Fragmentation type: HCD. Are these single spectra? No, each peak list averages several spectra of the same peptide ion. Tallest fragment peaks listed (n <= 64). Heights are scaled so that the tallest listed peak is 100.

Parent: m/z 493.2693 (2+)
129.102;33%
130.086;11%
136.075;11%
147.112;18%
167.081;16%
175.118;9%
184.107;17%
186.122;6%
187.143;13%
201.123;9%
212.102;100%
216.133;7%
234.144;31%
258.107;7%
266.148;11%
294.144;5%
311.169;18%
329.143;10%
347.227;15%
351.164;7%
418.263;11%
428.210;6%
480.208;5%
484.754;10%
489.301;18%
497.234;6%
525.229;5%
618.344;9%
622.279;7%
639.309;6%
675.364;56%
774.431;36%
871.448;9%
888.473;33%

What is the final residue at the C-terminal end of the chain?
Lysine (K).

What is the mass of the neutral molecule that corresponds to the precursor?
Evaluating 2 × (m/z − 1.00728) gives 984.524 Da.

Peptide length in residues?
Residue count: 10.

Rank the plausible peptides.
  PNVGEAALSK [99%]

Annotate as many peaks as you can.
147.112 y1
234.144 y2
347.227 y3
418.263 y4
489.301 y5
618.344 y6
675.364 y7
774.431 y8
888.473 y9
212.102 b2
311.169 b3
497.234 b5
639.309 b7
129.102 y1-H2O
130.086 y1-NH3
216.133 y2-H2O
871.448 y9-NH3
294.144 b3-NH3
351.164 b4-NH3
480.208 b5-NH3
622.279 b7-NH3
184.107 a2
484.754 precursor-NH3^2
201.123 internal LS
258.107 internal GEA
329.143 internal GEAA

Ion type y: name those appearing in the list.
y1, y2, y3, y4, y5, y6, y7, y8 and y9.

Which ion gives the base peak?
That's b2 at m/z 212.102, in other words the first 2 residues (PN), charge 1+.